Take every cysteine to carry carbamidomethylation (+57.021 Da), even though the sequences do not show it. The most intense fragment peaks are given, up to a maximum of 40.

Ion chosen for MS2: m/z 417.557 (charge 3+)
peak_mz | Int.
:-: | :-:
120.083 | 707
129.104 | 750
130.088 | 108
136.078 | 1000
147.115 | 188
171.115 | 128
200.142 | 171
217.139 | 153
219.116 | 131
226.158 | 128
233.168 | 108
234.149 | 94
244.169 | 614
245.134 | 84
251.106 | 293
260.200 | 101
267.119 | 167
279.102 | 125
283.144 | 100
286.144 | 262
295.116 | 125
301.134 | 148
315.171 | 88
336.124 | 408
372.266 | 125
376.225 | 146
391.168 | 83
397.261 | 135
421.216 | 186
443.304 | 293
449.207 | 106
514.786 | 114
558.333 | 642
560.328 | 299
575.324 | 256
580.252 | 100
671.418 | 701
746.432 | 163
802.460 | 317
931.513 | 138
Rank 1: LGDYMLDAKPK (confidence 99%)
Modifications: none
Chemical formula: C56H91N13O17S
Bond coverage: 9 of 10
Source protein: Ubiquitin carboxyl-terminal hydrolase MINDY-2 (MINDY2, Q8NBR6)
Location: 299-309
Organism: Homo sapiens
Measured neutral mass: 1249.649 Da
Order taken from the database: L1-G2
Annotated peaks: 147.115 (y1), 244.169 (y2), 372.266 (y3), 443.304 (y4), 558.333 (y5), 671.418 (y6), 802.460 (y7), 171.115 (b2), 286.144 (b3), 449.207 (b4), 580.252 (b5), 129.104 (y1-18), 130.088 (y1-17), 226.158 (y2-18), 421.216 (a4), 200.142 (internal AK), 217.139 (internal ML-28), 245.134 (internal ML), 251.106 (internal DY-28), 267.119 (internal YM-28), 279.102 (internal DY), 295.116 (internal YM), 315.171 (internal DAK), 336.124 (internal GDY), 136.078 (Imm-Y)

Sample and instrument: The sample derives from Homo sapiens. Fragmentation technique: HCD.